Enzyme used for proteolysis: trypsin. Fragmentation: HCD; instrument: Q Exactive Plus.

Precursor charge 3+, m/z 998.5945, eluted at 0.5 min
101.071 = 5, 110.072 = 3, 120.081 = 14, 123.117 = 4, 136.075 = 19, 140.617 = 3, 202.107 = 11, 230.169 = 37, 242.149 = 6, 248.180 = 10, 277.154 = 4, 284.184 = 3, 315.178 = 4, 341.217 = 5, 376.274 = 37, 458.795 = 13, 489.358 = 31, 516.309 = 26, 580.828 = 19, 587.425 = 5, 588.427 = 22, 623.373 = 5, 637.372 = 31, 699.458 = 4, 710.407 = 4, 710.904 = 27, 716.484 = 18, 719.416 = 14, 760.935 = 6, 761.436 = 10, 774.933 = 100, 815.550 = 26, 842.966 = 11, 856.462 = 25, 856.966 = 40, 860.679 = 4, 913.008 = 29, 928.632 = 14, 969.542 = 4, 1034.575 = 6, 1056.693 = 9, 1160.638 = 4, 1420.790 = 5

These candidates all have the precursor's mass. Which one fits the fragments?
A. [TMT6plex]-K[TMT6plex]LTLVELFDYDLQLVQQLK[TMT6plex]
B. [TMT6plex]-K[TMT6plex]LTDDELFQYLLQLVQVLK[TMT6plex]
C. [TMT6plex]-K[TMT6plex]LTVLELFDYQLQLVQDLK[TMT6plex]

(B)
Count of matched b and y ions: 3 for A, 18 for B and 3 for C.

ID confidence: very high, 99%
Peak identities: 376.274 (y1) | 489.358 (y2) | 588.427 (y3) | 716.484 (y4) | 815.550 (y5) | 928.632 (y6) | 1056.693 (y7) | 587.425 (b1) | 458.795 (b4++) | 516.309 (b5++) | 580.828 (b6++) | 637.372 (b7++) | 1420.790 (b8) | 710.904 (b8++) | 774.933 (b9++) | 856.462 (b10++) | 913.008 (b11++) | 969.542 (b12++) | 699.458 (y4-NH3) | 242.149 (int LQ) | 277.154 (int YL) | 341.217 (int QLV) | 101.071 (Imm-Q) | 120.081 (Imm-F) | 136.075 (Imm-Y) | 230.169 (whole tag) | 856.966 (b10++ M+1)